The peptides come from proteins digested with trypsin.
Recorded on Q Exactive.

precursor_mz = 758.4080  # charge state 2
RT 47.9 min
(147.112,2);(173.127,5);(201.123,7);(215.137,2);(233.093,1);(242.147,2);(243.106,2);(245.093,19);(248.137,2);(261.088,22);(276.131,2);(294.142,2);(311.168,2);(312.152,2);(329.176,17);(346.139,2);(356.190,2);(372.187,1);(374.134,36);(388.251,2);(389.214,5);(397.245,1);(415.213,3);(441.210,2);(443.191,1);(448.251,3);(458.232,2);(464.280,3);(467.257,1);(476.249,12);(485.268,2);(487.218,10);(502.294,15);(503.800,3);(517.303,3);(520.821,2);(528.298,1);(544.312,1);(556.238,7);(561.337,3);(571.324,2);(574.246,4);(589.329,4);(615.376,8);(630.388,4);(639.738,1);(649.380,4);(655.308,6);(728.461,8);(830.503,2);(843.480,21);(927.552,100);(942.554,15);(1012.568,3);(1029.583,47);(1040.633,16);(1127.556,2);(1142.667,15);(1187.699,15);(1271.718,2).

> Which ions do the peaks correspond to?
147.112 y1, 233.093 internal ME-CO, 242.147 internal QL, 243.106 internal NQ, 245.093 b2, 261.088 internal ME, 346.139 a3, 356.190 internal INQ, 374.134 b3, 388.251 y3, 415.213 internal ISVD, 485.268 y4-NH3, 487.218 b4, 502.294 y4, 556.238 b5-H2O, 574.246 b5, 615.376 y5, 655.308 b6-H2O, 728.461 y6, 843.480 y7, 942.554 y8, 1029.583 y9, 1142.667 y10, 1271.718 y11

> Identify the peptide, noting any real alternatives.
[Acetyl]-AMEISVDLINQLK (prob. 99%)
Looks chimeric with: SLQFLPSIISAALR, charge 2, m/z 758.45; its peaks: 201.123 b2, 329.176 b3, 476.249 b4, 517.303 y5, 589.329 b5, 630.388 y6, 830.503 y8, 927.552 y9, 1040.633 y10, 1187.699 y11